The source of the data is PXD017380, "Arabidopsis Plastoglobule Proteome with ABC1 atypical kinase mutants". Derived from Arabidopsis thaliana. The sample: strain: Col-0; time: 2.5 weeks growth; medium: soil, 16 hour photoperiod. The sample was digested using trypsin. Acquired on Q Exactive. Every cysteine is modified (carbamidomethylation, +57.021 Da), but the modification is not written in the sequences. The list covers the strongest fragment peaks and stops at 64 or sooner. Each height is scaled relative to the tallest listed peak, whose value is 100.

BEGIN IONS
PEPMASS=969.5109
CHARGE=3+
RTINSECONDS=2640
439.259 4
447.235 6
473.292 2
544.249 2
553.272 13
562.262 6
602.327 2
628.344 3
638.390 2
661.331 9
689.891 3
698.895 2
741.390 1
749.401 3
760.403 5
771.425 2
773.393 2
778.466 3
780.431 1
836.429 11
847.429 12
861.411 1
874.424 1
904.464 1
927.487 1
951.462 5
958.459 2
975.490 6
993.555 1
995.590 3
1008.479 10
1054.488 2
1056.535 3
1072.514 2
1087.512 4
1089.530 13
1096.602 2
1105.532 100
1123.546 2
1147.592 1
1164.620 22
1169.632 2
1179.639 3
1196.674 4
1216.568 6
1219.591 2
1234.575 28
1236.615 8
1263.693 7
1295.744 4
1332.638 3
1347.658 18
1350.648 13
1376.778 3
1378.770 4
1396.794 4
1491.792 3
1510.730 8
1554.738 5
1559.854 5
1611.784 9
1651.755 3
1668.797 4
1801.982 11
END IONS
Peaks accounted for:
- int(PLLD), 439.26
- y4, 473.29
- y10(2+), 553.27
- y5, 602.33
- b6, 638.39
- b13-18(2+), 689.89
- b13(2+), 698.90
- y6, 749.40
- b14-18(2+), 771.43
- b14(2+), 780.43
- y7, 836.43
- y8, 951.46
- b9, 995.59
- y9, 1008.48
- y10-18, 1087.51
- y10, 1105.53
- b11-17, 1179.64
- b11, 1196.67
- y11-18, 1216.57
- y11, 1234.58
- b12, 1295.74
- y12, 1347.66
- b13-18, 1378.77
- b13, 1396.79
- y13, 1510.73
- b14, 1559.85
- y14, 1611.78
- b16, 1801.98
Leading candidate: AKPLLDPLFSNVTYLEPGDSFELNAR
Assignment confidence: very strong, 99%
PTMs: none; Molecular formula: C133H204N32O41; Theoretical neutral mass: 2905.4862 Da; Precursor mass error: +8.5 ppm; Matched intensity: 62%; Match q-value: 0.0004; Organism: Arabidopsis thaliana; Measured neutral mass: 2905.511 Da; Cleavage: one end was not made by the enzyme